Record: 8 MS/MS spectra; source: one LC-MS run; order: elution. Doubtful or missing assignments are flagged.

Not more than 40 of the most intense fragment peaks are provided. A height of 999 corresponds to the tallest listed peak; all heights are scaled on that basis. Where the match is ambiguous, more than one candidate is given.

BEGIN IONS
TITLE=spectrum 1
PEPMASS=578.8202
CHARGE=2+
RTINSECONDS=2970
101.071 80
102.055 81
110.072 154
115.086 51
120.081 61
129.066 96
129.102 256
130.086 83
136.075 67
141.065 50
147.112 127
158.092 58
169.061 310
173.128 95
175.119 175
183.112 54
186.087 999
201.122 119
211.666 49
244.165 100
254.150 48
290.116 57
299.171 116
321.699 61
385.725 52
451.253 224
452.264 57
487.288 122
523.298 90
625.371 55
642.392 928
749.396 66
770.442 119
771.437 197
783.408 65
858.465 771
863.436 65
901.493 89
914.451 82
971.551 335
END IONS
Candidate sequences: {"GQISEPLK[Formyl]TR": "medium, 70%", "GQISEPLKT[Formyl]R": "very low, 15%"}
Positional isomers that this scan does not fully resolve.
Fragment annotation (top candidate): 186.087 b2+ | 642.392 y5+ | 858.465 y7+ | 971.551 y8+ | 169.061 b2-NH3+ | 771.437 y6+ | 175.119 y1+ | 201.122 internal-IS | 299.171 b3+ | 173.128 internal-IS-CO | 102.055 imm(E) | 101.071 imm(Q) | 321.699 y5++ | 158.092 a2+ | 625.371 y5-NH3+ | 183.112 internal-IS-H2O

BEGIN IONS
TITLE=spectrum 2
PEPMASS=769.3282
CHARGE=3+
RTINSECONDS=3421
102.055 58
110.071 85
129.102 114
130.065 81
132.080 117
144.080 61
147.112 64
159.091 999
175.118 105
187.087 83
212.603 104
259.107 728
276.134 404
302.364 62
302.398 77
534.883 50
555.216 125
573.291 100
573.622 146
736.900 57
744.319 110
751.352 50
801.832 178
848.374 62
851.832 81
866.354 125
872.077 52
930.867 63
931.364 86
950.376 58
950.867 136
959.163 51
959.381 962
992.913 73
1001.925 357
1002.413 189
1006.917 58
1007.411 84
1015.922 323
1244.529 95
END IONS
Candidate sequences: {"SQHSN[Deamidated]HRPSPDQDDEEGIWA": "medium, 70%", "SQ[Deamidated]HSNHRPSPDQDDEEGIWA": "very low, 15%"}
Positional isomers that this scan does not fully resolve.
Fragment annotation (top candidate): 159.091 imm(W) | 959.381 b17++ | 276.134 y2+ | 1015.922 b18++ | 801.832 b14++ | 950.867 b17-NH3++ | 555.216 b5+ | 866.354 b15++ | 744.319 b13++ | 1244.529 b11+ | 931.364 b16++ M+1 | 110.071 imm(H) | 1007.411 b18-NH3++ | 930.867 b16++ | 848.374 b7+ | 102.055 imm(E) | 1006.917 b18-H2O++ | 950.376 b17-H2O++

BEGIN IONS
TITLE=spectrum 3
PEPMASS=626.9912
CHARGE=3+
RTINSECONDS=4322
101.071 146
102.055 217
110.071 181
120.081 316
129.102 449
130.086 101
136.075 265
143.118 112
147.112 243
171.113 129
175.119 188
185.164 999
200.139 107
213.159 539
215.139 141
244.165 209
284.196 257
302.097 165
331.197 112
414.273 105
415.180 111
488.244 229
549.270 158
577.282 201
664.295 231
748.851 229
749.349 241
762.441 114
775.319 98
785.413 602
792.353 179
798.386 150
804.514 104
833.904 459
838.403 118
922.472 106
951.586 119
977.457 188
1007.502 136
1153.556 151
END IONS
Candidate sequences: {"VIAVN[Deamidated]EVGSSHPSLPSER": "low, 40%"}
Fragment annotation: 185.164 a2+ | 785.413 y7+ | 213.159 b2+ | 833.904 y16++ | 284.196 b3+ | 749.349 y14++ M+1 | 488.244 y4+ | 748.851 y14++ | 102.055 imm(E) | 577.282 y11++ | 175.119 y1+ | 110.071 imm(H) | 1153.556 y11+ | 798.386 y15++ | 171.113 internal-AV | 143.118 internal-AV-CO | 415.180 internal-AVN[Deamidated]E | 922.472 y8+

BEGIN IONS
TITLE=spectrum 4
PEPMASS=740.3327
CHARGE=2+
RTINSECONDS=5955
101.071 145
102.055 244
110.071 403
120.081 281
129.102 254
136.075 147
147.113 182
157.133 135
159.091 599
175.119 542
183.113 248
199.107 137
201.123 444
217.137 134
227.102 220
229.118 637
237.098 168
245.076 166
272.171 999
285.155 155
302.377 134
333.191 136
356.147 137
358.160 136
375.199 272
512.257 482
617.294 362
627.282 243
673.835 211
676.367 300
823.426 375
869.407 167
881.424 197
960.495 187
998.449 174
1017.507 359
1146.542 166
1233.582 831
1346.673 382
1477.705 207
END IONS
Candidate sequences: {"[Formyl]-AHTMTDDVTFWK": "very low, 25%"}
Fragment annotation: 159.091 imm(W) | 110.071 imm(H) | 120.081 imm(F) | 129.102 y1-H2O+ | 147.113 y1+ | 237.098 b2+ | 333.191 y2+

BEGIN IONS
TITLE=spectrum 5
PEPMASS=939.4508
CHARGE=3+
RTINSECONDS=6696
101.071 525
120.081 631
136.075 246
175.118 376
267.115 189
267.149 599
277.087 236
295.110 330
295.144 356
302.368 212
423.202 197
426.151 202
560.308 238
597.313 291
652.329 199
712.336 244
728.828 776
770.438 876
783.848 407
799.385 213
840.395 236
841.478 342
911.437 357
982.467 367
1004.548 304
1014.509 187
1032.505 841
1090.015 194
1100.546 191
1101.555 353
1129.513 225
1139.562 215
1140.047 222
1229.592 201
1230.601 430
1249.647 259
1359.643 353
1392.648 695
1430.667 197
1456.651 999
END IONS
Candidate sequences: {"VEGDTC[Carbamidomethyl]SLNEFTITGSTYAPIGEVQK": "low, 55%"}
Fragment annotation: 770.438 y7+ | 120.081 imm(F) | 101.071 imm(Q) | 841.478 y8+ | 1004.548 y9+ | 1249.647 y12+ | 136.075 imm(Y) | 560.308 y5+

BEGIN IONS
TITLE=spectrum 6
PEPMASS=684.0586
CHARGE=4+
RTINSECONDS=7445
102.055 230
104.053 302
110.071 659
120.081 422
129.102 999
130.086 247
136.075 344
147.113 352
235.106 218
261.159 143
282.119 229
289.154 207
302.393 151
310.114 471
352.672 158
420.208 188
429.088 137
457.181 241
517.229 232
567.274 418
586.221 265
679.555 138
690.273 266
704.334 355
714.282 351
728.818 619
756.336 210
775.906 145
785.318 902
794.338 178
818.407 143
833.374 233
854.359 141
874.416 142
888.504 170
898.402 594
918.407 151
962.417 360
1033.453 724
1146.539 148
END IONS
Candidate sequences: {"[Formyl]-SGHFEQAIKEGEDMIAEEHFGSEK": "medium, 75%", "S[Formyl]GHFEQAIKEGEDMIAEEHFGSEK": "very low, 10%"}
Positional isomers that this scan does not fully resolve.
Fragment annotation (top candidate): 129.102 y1-H2O+ | 785.318 b7+ | 1033.453 y9+ | 110.071 imm(H) | 728.818 b13++ | 898.402 b8+ | 310.114 b3+ | 120.081 imm(F) | 567.274 y5+ | 962.417 y8+ | 704.334 y6+ | 147.113 y1+ | 714.282 b6+ | 104.053 imm(M) | 586.221 b5+ | 130.086 y1-NH3+ | 457.181 b4+ | 833.374 y7+ | 517.229 y9++ | 102.055 imm(E) | 282.119 a3+ | 420.208 y4+ | 794.338 b14++ | 352.672 y6++ | 918.407 y16++ | 1146.539 y10+ | 854.359 y15++ | 679.555 parent-H2O++++

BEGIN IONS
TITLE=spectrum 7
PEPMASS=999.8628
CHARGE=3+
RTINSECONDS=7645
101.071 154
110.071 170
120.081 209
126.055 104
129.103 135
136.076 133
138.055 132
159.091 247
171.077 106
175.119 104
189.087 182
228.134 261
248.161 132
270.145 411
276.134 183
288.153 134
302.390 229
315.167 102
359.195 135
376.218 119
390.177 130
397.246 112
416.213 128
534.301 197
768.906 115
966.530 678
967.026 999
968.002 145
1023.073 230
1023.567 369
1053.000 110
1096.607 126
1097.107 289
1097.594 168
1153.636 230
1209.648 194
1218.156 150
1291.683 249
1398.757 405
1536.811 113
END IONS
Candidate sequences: {"TSVQFQ[Deamidated]NFLPTVVHPGDLQTQLAVQTK": "low, 40%", "TSVQFQN[Deamidated]FLPTVVHPGDLQTQLAVQTK": "very low, 25%", "TSVQFQNFLPTVVHPGDLQTQ[Deamidated]LAVQTK": "very low, 5%"}
Positional isomers that this scan does not fully resolve.
Fragment annotation (top candidate): 967.026 y18++ M+1 | 966.530 y18++ | 270.145 b3-H2O+ | 1398.757 y13+ | 1023.567 y19++ M+1 | 1097.107 y20++ M+1 | 228.134 internal-VQ | 1291.683 y23++ | 1153.636 y21++ | 1023.073 y19++ | 120.081 imm(F) | 534.301 internal-PTVVH | 276.134 internal-QF | 189.087 b2+ | 110.071 imm(H) | 1097.594 y20++ M+2 | 101.071 imm(Q) | 1218.156 y22++ | 359.195 y3-NH3+ | 129.103 y1-H2O+ | 288.153 b3+ | 248.161 y2+ | 416.213 b4+ | 1096.607 y20++ | 376.218 y3+ | 397.246 internal-PTVV | 171.077 b2-H2O+ | 315.167 internal-SVQ

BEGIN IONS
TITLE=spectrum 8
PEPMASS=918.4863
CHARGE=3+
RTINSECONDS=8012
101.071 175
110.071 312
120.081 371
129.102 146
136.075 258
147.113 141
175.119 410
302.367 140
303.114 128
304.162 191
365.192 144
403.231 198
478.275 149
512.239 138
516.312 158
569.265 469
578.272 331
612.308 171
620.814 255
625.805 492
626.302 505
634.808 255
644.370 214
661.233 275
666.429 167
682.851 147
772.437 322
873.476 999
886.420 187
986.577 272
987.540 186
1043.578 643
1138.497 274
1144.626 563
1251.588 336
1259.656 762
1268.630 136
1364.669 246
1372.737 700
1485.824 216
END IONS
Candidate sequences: {"QC[Propionamide]NNFLLHNLILDTGITQQLVER": "medium, 70%"}
Fragment annotation: 873.476 y7+ | 1259.656 y11+ | 1372.737 y12+ | 1043.578 y9+ | 1144.626 y10+ | 626.302 b10-NH3++ | 625.805 b10-H2O++ | 569.265 b9-H2O++ | 175.119 y1+ | 120.081 imm(F) | 1251.588 b10-NH3+ | 578.272 b9++ | 772.437 y6+ | 110.071 imm(H) | 661.233 b5-NH3+ | 1138.497 b9-NH3+ | 986.577 y8+ | 634.808 b10++ | 1364.669 b11-NH3+ | 1485.824 y13+ | 644.370 y5+ | 403.231 y3+ | 304.162 y2+ | 886.420 b7-H2O+ | 101.071 a1+ | 516.312 y4+ | 478.275 internal-LLHN | 682.851 b11-NH3++ | 365.192 internal-LHN | 512.239 b8-H2O++ | 1268.630 b10+ | 303.114 b2+

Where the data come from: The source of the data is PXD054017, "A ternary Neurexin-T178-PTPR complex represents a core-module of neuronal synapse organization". Species listed for the study: Mus musculus and Rattus norvegicus. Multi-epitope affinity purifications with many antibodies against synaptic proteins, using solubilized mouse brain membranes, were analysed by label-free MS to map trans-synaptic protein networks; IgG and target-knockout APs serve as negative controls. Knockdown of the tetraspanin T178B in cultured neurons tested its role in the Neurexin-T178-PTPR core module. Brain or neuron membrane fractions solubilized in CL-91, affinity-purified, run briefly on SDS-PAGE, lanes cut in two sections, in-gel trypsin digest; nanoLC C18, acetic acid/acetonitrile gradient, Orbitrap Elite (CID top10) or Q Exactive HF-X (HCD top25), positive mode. Experimental condition: material: brain membrane fraction; treatment: none (input membranes); method: Q Exactive HF-X, HCD top25. The proteins underwent trypsin digestion. Which fragmentation method? HCD.